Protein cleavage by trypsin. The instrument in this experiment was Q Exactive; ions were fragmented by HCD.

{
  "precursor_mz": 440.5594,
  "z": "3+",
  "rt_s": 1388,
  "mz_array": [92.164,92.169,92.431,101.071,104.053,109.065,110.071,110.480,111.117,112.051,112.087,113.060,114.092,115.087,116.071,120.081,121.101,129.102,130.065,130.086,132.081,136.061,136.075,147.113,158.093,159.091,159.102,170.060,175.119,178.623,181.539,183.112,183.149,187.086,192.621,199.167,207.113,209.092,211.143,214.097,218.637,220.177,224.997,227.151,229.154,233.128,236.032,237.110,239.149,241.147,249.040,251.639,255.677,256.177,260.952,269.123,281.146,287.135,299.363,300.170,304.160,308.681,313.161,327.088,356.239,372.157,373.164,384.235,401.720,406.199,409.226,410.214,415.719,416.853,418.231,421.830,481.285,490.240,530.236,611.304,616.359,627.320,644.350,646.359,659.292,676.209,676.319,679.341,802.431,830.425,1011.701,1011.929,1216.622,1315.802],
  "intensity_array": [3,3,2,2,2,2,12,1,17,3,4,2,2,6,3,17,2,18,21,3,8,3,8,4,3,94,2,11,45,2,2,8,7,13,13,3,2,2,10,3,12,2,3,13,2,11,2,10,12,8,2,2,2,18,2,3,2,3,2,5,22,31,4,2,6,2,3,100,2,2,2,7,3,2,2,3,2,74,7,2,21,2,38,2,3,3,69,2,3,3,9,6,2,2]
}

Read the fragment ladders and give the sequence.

The precursor's neutral mass is 1318.656 Da, given m/z 440.5594 and charge 3+.

Starting from water plus a proton (19.018), the y series reads from the C-terminus:
y1 175.119: +156.101 = R
y2 304.160: +129.041 = E
y3 490.240: +186.080 = W
y4 676.319: +186.079 = W
Subtract the last y ion from the whole peptide (MH+): 643.34 = a stretch of undetermined residues

The b ladder begins at 1.007 (a proton) and is read from the N-terminus:
b2 256.177: +255.170 = possibly R + V (order not shown)
b3 384.235: +128.058 = Q
b4 481.285: +97.050 = P
b5 644.350: +163.065 = Y
b6 830.425: +186.075 = W
The gap from the last b ion to the whole peptide (MH+, less water) is 471.23, which corresponds to a stretch of undetermined residues

Combined: [gap 255.170]QPYWWER. These steps give only the mass of each gap.

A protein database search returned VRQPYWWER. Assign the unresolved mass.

VR accounts for the 255.170 gap (calc. 255.170).
The peptide's calculated mass is 1318.657 Da.

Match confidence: secure, 99%
Fragment matches:
m/z 175.119: y1
m/z 304.160: y2
m/z 490.240: y3
m/z 676.319: y4
m/z 256.177: b2
m/z 384.235: b3
m/z 192.621: b3++
m/z 481.285: b4
m/z 241.147: b4++
m/z 644.350: b5
m/z 830.425: b6
m/z 415.719: b6++
m/z 158.093: y1-NH3
m/z 287.135: y2-NH3
m/z 237.110: y3-NH3++
m/z 659.292: y4-NH3
m/z 239.149: b2-NH3
m/z 120.081: b2-NH3++
m/z 627.320: b5-NH3
m/z 356.239: a3
m/z 616.359: a5
m/z 802.431: a6
m/z 373.164: int WW
m/z 101.071: immonium Q
m/z 112.087: immonium R-NH3
m/z 136.075: immonium Y
m/z 159.091: immonium W